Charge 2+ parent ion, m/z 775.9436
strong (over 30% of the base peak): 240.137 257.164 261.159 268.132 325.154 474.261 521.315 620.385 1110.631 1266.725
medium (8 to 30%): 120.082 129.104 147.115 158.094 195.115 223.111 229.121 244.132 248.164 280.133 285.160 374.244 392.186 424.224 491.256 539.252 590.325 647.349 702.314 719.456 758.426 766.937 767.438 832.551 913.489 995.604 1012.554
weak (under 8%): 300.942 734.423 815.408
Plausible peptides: unknown

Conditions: Recorded for this sample: material: bacterial cells; medium: meat simulation medium; time: exponential growth phase. The protein sample was treated with trypsin for digestion. Fragmentation by HCD; spectra measured on Q Exactive HF-X.